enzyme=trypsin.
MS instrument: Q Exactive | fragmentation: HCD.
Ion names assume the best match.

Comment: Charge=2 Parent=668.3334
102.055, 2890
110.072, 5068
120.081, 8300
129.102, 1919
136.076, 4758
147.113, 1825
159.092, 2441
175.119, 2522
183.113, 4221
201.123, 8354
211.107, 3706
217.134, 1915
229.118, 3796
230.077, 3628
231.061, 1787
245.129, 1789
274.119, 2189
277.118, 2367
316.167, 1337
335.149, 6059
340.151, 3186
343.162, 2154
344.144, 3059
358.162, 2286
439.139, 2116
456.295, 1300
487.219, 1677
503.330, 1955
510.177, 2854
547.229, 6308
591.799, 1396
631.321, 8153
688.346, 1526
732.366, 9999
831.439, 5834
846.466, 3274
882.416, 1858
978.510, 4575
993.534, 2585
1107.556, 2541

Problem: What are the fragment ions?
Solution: a_1+ 102.055 | imm(F) 120.081 | y_1+ 175.119 | a_2+ 201.123 | b_2-H2O+ 211.107 | b_2+ 229.118 | EF internal 277.118 | y_5++ 316.167 | b_3-H2O+ 340.151 | b_3+ 358.162 | b_4-H2O+ 487.219 | y_5+ 631.321 | y_6+ 732.366 | y_7+ 831.439 | y_8+ 978.510 | y_9+ 1107.556

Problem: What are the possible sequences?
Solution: EVEFVTPEMVR
Probability correct: 0.99

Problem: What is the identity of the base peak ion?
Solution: m/z 732.366 = y_6+; the last 6 residues (TPEMVR), charge 1+.

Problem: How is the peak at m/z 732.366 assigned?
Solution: The ion at m/z 732.366 is y_6+, corresponding to the last 6 residues (TPEMVR), charge 1+.

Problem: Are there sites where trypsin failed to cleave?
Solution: Missed sites: 0.